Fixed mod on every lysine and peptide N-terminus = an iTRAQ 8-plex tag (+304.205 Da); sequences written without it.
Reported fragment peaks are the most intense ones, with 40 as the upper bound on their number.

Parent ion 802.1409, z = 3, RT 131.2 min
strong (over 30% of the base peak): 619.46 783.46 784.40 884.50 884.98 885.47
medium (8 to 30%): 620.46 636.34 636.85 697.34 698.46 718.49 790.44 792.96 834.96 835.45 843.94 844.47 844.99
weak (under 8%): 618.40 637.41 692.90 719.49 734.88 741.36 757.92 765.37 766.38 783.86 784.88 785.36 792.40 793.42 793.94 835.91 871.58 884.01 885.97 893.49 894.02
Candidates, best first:
1. AQILQWQVLSNTVPAK (confidence 0.60)
Fragment ions:
y3	619.46
y3 isotope	620.46
b8 2+	636.34
y4	718.49
y4 isotope	719.49
b11-H2O 2+	784.40
b12-H2O 2+	834.96
b12 2+	843.94
b13-H2O 2+	884.50

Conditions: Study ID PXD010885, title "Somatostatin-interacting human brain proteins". Species sampled: Homo sapiens. Conditions of this sample: material: brain frontal lobe extract; clinical group: non-dementia postmortem; extract: streptavidin affinity capture eluate with biotinylated somatostatin peptide baits; mixed baits: SST28, SST14, SST14Δ7–10 control. Digestion protease: trypsin. Measured on Orbitrap Fusion ETD (CID). MS2 resolution: low (0.5 m/z tolerance).